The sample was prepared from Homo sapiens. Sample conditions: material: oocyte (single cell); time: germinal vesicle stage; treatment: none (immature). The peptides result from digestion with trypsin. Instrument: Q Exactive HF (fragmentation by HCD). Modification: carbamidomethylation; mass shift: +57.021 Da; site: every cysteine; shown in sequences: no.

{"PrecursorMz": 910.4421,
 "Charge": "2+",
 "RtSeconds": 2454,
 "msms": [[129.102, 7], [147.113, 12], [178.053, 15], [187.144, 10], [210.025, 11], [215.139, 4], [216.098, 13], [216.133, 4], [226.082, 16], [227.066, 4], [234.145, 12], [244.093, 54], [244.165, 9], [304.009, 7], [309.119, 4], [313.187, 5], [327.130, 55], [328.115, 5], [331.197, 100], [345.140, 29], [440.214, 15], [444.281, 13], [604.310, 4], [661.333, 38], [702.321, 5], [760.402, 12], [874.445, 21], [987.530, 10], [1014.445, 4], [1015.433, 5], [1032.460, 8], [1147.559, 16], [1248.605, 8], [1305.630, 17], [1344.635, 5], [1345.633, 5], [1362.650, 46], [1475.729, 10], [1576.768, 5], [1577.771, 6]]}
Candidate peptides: {"NETLGGTCLNVGCIPSK": "very strong"}
PTMs: only the fixed ones
Molecular formula: C74H126N22O27S2
Theoretical neutral mass: 1818.8604 Da
Precursor error: +5.1 ppm
Backbone bonds with an ion: 15 of 16
Residues the ladder does not order: N1-E2
Labelled peaks: {"147.113": "y1", "234.145": "y2", "331.197": "y3", "444.281": "y4", "604.310": "y5", "661.333": "y6", "760.402": "y7", "874.445": "y8", "987.530": "y9", "1147.559": "y10", "1248.605": "y11", "1305.630": "y12", "1362.650": "y13", "1475.729": "y14", "1576.768": "y15", "244.093": "b2", "345.140": "b3", "129.102": "y1-H2O", "216.133": "y2-H2O", "313.187": "y3-H2O", "1344.635": "y13-H2O", "1345.633": "y13-NH3", "226.082": "b2-H2O", "227.066": "b2-NH3", "327.130": "b3-H2O", "328.115": "b3-NH3", "440.214": "b4-H2O", "216.098": "a2", "187.144": "int. TL-CO", "215.139": "int. TL", "1577.771": "y15 iso1"}